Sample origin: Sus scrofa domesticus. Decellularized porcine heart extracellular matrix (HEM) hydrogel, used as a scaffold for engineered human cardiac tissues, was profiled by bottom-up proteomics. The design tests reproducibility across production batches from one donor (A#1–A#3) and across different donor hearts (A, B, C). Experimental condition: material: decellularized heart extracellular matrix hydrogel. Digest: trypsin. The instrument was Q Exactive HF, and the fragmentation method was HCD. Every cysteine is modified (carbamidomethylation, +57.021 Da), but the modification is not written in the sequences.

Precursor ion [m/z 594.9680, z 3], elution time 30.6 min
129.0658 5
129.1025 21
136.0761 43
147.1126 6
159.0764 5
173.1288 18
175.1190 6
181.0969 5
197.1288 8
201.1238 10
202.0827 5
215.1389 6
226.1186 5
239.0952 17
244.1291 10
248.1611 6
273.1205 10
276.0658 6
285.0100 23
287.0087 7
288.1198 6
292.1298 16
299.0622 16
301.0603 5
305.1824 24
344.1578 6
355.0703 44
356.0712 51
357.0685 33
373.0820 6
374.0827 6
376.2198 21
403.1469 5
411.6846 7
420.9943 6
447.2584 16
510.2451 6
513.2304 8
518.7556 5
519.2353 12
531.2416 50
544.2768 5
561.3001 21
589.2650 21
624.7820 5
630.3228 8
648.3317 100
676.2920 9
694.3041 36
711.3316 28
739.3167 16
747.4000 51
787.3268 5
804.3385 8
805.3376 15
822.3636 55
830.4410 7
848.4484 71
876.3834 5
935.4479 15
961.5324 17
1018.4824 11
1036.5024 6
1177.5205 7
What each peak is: 129.0658 -> internal AG; 129.1025 -> y1-H2O+; 136.0761 -> immonium Y; 147.1126 -> y1+; 159.0764 -> internal TG; 173.1288 -> internal TV-CO; 197.1288 -> internal IT-H2O; 201.1238 -> internal TV; 202.0827 -> internal SN; 215.1389 -> internal IT; 226.1186 -> b2-H2O+; 244.1291 -> b2+; 248.1611 -> y2+; 273.1205 -> internal SNA; 288.1198 -> internal TGE; 292.1298 -> internal YQ; 305.1824 -> y3+; 344.1578 -> internal SNAA; 376.2198 -> y4+; 403.1469 -> internal DTGE; 411.6846 -> b7++; 447.2584 -> y5+; 513.2304 -> b5-H2O+; 518.7556 -> b9++; 531.2416 -> b5+; 544.2768 -> y6-NH3+; 561.3001 -> y6+; 630.3228 -> y7-H2O+; 648.3317 -> y7+; 676.2920 -> b6-H2O+; 694.3041 -> b6+; 747.4000 -> y8+; 805.3376 -> b7-NH3+; 822.3636 -> b7+; 830.4410 -> y9-H2O+; 848.4484 -> y9+; 935.4479 -> b8+; 961.5324 -> y10+; 1018.4824 -> b9-H2O+; 1036.5024 -> b9+
Top hit: KDTGEYQITVSNAAGTK [99%]
Chemical formula: C75H123N21O29; Matched intensity: 68%; Backbone bonds with an ion: 13 of 16; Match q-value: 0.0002; Order not shown by the fragments: K1-D2, T3-E5